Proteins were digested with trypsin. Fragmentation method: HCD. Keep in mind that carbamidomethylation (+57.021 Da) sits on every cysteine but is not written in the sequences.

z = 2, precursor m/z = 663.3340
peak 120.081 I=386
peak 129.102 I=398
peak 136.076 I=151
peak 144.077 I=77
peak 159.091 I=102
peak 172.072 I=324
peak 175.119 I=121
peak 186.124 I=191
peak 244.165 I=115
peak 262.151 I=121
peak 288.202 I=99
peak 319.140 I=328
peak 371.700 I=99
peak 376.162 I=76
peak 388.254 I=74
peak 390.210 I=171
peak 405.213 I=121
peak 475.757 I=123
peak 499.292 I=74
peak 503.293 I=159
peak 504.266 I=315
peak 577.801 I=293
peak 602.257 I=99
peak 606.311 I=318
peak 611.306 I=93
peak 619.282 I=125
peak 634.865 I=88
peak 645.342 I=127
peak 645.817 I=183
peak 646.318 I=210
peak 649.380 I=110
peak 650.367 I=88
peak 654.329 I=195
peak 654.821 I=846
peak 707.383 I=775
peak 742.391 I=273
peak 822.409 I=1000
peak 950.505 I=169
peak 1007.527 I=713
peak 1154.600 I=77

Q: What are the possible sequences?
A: NGFGKN[Deamidated]GFLQSR
Certainty: 99%

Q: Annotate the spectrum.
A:
175.119 → y1 +R
262.151 → y2 +S
390.210 → y3 +Q
503.293 → y4 +L
650.367 → y5 +F
707.383 → y6 +G
822.409 → y7 +N[Deamidated]
950.505 → y8 +K
475.757 → y8^2
1007.527 → y9 +G
1154.600 → y10 +F
577.801 → y10^2
606.311 → y11^2 +G
172.072 → b2 +NG
319.140 → b3 +F
376.162 → b4 +G
619.282 → b6 +KN[Deamidated]
602.257 → b6-NH3
144.077 → a2
654.329 → prec-H2O^2
654.821 → prec-NH3^2
186.124 → int(GK)
120.081 → imm F

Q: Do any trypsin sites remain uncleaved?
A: The number of missed sites is 1: after K5.

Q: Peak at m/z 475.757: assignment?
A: At m/z 475.757 the ion is y8^2, which denotes the last 8 residues (KNGFLQSR), charge 2+.

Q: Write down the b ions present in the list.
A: b2, b3, b4 and b6.

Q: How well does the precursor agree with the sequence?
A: With a calculated m/z of 663.3335, the error comes to +0.8 ppm.